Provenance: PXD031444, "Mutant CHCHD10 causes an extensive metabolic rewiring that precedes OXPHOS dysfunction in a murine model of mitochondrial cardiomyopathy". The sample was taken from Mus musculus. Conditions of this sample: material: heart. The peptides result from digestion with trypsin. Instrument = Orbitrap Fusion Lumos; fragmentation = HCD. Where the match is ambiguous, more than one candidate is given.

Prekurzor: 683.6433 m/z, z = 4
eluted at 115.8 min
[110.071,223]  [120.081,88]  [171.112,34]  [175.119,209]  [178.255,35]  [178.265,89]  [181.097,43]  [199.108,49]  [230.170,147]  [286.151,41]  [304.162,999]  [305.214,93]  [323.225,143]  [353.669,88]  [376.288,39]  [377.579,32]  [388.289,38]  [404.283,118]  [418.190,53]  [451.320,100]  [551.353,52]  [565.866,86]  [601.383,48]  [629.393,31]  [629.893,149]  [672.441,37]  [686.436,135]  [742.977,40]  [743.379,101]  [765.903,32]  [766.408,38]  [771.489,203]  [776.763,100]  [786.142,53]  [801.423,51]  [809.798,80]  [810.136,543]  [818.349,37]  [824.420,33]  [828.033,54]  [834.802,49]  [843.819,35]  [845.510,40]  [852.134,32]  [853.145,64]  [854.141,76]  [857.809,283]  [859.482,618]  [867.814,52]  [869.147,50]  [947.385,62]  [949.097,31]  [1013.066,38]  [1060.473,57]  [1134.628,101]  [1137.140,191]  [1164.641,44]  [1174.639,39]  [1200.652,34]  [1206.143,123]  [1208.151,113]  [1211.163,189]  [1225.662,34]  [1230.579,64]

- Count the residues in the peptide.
  It contains 18 residues.

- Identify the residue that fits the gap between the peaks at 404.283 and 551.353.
  The separation is 147.070, consistent with phenylalanine (F) at residue mass 147.068.

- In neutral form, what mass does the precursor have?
  2730.544 Da, i.e. (m/z − 1.00728) × 4.

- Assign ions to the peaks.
  y_1 +R at 175.119, y_2 +E at 304.162, y_5^2 +MRD at 353.669, y_6^2 +E at 418.190, y_13^2 at 765.903, y_14^2 +A at 801.423, y_17^2 +FFK[+304.2071] at 1164.641, y_17^3 at 776.763, b_1 +[+304.2071]-V at 404.283, b_2 +F at 551.353, b_4^2 +FK[+304.2071] at 565.866, b_5^2 +A at 601.383, b_6^2 +G at 629.893, b_7^2 +L at 686.436, b_8^2 +L at 742.977, b_9^2 +G at 771.489, b_10^2 +L at 828.033, b_12^2 +LE at 949.097, b_16^3 at 810.136, b_17^3 +E at 853.145, y_2-H2O at 286.151, y_6-NH3 at 818.349, y_7-NH3 at 947.385, y_8-NH3 at 1060.473, y_10-NH3 at 1230.579, a_1 at 376.288, internal-GL at 171.112, imm(F) at 120.081, tag ion at 305.214, y_13^2 isotope at 766.408

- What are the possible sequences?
  [+304.2071]-VFFK[+304.2071]AGLLGLLEEMRDER
Reliability: confident

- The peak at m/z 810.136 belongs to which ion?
  It is b_16^3 at m/z 810.136: the first 16 residues (VFFKAGLLGLLEEMRD), charge 3+.